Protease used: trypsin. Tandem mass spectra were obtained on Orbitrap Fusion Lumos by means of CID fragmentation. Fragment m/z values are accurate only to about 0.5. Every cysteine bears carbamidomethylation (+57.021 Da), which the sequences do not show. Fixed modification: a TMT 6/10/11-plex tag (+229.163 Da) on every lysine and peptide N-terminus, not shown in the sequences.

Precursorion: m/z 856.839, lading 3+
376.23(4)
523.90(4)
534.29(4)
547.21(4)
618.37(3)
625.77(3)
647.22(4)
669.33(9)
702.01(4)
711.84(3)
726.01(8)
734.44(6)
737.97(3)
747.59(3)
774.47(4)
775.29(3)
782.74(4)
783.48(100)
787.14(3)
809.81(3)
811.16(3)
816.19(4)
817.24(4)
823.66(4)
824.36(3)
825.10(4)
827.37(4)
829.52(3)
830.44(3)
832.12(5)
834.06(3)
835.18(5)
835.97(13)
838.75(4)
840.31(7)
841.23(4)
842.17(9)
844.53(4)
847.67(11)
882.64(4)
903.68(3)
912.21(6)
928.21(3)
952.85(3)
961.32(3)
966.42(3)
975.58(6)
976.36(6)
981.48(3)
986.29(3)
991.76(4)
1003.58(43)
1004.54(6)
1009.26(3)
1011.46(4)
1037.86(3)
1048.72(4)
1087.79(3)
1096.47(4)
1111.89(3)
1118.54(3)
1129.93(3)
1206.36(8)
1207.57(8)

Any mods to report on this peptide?
None.

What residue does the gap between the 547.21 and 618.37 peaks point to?
Delta = 71.16; match: alanine (A) (residue mass 71.04).

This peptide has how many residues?
Number of residues: 18.

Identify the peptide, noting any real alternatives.
FGIAAKYQLDPTASISAK (confidence 0.99)

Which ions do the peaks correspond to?
b10 2+	783.48
y8	1003.58
b8 2+ or y15-NH3 3+	669.33
y8 13C	1004.54
y5	734.44
y1	376.23
y3	534.29
b3	547.21
y9	1118.54
b4	618.37

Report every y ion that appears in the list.
y1, y3, y5, y8 and y9.